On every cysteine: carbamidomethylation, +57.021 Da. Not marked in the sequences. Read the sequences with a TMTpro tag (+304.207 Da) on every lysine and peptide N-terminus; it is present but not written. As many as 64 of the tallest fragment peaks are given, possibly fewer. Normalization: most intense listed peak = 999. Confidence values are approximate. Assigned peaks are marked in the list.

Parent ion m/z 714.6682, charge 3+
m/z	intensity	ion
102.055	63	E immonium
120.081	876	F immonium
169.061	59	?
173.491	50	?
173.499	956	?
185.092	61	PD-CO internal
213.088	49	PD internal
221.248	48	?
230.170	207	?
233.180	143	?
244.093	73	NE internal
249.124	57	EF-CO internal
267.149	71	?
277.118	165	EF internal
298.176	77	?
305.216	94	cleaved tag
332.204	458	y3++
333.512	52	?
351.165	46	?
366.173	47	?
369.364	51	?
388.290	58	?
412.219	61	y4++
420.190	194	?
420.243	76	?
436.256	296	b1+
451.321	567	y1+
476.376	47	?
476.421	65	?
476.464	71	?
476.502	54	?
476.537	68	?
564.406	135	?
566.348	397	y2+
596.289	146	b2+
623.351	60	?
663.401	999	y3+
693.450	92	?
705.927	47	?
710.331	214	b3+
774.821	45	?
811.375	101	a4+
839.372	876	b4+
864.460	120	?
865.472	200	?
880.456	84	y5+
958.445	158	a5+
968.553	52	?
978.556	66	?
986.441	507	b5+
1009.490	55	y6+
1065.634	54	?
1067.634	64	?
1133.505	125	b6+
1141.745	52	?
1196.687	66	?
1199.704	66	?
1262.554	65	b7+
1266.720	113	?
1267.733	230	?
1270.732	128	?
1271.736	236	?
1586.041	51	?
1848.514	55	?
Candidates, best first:
  MCNEFFEGCPDK (99%)
PTMs: only the fixed ones
Precursor mass error: -2.3 ppm
Intensity explained: 60%
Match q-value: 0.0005
Protein: Protein S100-A4 (S100a4, P07091)
Residues: 85-96
Measured neutral mass: 2140.983 Da
Residues whose order the peaks leave open: none

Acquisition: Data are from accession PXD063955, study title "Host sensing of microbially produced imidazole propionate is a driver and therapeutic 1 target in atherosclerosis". This sample is of Mus musculus origin. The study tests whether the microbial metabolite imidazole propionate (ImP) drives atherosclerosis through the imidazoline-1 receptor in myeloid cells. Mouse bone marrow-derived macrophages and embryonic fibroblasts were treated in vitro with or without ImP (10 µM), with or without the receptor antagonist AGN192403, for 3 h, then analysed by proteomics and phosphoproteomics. Peptides were generated by digestion with trypsin. Spectra from Orbitrap Fusion, fragmentation method HCD.